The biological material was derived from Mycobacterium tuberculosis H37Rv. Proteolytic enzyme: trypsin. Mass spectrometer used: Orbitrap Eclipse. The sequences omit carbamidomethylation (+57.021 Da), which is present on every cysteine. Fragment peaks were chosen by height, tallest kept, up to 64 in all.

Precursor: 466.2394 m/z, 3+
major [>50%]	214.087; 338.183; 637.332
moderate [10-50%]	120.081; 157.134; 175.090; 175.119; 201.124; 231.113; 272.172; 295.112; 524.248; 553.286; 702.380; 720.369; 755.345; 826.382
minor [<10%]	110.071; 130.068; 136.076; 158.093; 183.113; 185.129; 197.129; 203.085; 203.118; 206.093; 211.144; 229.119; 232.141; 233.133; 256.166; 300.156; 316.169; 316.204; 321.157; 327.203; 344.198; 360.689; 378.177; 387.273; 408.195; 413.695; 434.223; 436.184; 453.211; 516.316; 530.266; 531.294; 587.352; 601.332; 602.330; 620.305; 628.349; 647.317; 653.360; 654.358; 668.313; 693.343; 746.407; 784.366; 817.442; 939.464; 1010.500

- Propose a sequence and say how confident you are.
  MALAALASDSPHGR
Estimated confidence: very high, 99%

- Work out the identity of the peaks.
  110.07 Imm-H; 158.09 y1-17; 175.09 a2; 175.12 y1; 203.09 b2; 232.14 y2; 316.17 b3; 378.18 y7(2+); 413.70 y8(2+); 553.29 y5; 668.31 y6; 755.35 y7; 826.38 y8; 939.46 y9; 1010.50 y10
Probably co-isolated: FM[Oxidation]LADYR [z=2] - 295.11 b2; 338.18 y2; 408.20 b3; 453.21 y3; 524.25 y4; 637.33 y5; 784.37 y6